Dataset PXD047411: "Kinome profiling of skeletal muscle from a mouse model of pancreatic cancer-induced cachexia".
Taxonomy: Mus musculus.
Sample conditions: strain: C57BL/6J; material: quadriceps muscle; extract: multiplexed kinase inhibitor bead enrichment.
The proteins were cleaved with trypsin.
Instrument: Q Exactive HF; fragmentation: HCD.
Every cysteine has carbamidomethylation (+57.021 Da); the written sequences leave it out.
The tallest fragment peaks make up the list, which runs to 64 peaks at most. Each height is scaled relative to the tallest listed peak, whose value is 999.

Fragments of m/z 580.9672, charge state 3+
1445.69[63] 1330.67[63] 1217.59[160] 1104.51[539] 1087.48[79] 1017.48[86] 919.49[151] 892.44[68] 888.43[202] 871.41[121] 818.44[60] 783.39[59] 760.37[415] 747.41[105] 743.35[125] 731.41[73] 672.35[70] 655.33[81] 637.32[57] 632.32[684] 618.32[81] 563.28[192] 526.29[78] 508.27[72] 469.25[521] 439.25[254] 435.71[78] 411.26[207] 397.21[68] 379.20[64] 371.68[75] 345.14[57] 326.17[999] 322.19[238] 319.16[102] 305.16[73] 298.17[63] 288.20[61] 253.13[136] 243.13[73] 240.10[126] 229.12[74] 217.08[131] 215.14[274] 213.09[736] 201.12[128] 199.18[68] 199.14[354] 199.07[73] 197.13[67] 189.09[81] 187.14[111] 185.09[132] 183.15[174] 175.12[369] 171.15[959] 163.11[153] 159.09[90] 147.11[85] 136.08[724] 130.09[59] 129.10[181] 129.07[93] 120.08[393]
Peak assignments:
- 175.12: y1
- 322.19: y2
- 469.25: y3
- 632.32: y4
- 760.37: y5
- 888.43: y6
- 1017.48: y7
- 1104.51: y8
- 1217.59: y9
- 1330.67: y10
- 1445.69: y11
- 199.14: b2
- 305.16: y2-NH3
- 743.35: y5-NH3
- 871.41: y6-NH3
- 1087.48: y8-NH3
- 171.15: a2
- 185.09: internal PD-CO
- 189.09: internal SE-CO
- 197.13: internal VP
- 199.07: internal SE-H2O
- 201.12: internal IS
- 213.09: internal PD
- 217.08: internal SE
- 229.12: internal DL
- 326.17: internal PDL
- 345.14: internal SEQ
- 439.25: internal PDLI
- 526.29: internal PDLIS
- 655.33: internal PDLISE
- 120.08: imm F
- 136.08: imm Y
Plausible peptides:
#1 VVPDLISEQQYFFR: 0.99
Calculated mass: 1739.8883 Da; Mass error: -4.9 ppm; Intensity explained: 73%; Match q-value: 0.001; Protein match: Titin (Ttn, A2ASS6); Position in protein: 17760-17773; Residues the ladder does not order: none